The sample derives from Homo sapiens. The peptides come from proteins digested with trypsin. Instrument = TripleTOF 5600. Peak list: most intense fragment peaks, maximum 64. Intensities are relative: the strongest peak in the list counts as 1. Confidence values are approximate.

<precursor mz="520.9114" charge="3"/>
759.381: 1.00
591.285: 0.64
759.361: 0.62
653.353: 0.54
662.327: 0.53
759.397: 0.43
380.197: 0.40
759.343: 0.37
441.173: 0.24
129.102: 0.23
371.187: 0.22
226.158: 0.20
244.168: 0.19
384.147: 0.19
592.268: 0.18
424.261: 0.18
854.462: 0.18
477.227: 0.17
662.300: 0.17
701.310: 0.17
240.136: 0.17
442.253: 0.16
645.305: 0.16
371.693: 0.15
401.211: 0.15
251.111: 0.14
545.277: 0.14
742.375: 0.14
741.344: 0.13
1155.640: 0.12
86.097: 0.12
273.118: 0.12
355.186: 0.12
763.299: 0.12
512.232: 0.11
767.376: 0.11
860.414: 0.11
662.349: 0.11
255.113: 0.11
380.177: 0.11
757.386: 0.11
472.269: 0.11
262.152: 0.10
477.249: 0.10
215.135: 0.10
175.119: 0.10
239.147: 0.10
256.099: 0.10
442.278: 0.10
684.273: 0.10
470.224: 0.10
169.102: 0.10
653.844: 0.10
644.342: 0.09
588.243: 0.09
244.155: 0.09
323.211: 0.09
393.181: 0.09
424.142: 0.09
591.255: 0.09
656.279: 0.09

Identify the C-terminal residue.
Arginine [R].

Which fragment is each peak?
175.119 [y1], 262.152 [y2], 477.249 [y4], 591.285 [y5], 662.327 [y6], 759.381 [y7], 380.197 [y7 2+], 860.414 [y8], 701.310 [b7], 645.305 [y6-NH3], 371.187 [y7-H2O 2+], 256.099 [b3-H2O], 384.147 [b4-H2O], 441.173 [b5-H2O], 684.273 [b7-NH3], 86.097 [L/I immonium]

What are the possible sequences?
EGSQGELTPANSQSR
Conf.: very high, 99%
Next best: none

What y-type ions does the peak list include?
y1, y2, y4, y5, y6, y7 and y8.